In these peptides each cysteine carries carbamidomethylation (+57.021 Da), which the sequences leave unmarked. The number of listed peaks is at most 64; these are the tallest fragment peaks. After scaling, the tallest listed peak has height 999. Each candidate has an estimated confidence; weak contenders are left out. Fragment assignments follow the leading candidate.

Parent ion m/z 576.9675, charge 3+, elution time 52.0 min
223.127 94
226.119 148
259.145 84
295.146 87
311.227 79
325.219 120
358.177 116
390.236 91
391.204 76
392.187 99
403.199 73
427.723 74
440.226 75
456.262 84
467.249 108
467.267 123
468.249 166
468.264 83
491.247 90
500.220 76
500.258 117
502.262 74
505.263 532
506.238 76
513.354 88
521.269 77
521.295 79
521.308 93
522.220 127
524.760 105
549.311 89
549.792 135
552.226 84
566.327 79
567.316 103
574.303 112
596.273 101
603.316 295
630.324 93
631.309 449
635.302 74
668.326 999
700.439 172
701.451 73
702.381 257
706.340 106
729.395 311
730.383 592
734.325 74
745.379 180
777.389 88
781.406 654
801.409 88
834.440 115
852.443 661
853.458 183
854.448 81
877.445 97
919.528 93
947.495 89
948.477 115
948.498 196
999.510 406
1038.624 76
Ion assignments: 390.24: y3+ | 505.26: y4+ | 668.33: y5+ | 781.41: y6+ | 391.20: y6++ | 852.44: y7+ | 999.51: y8+ | 500.26: y8++ | 549.79: y9++ | 745.38: y12++ | 468.25: b4+ | 631.31: b5+ | 730.38: b6+ | 877.45: b7+ | 948.48: b8+ | 834.44: y7-H2O+ | 491.25: y8-H2O++ | 325.22: a3+ | 603.32: a5+ | 702.38: a6+ | 522.22: int YDKD
Proposed sequence: (pyro)-QKLDYVFALYDKDK
Confidence in the match: near certain
Molecular formula: C82H121N17O24 | Calculated mass: 1727.8770 Da | Error: +2.1 ppm | Explained intensity: 59% | Precursor neutral mass: 1727.881 Da | Order not fixed by the main ion series: Q1-K2, L3-D4, K12-K14

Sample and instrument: Source organism: Adineta vaga. Sample details: material: whole animal soluble protein extract. Digestion: trypsin. Instrument used: timsTOF Pro.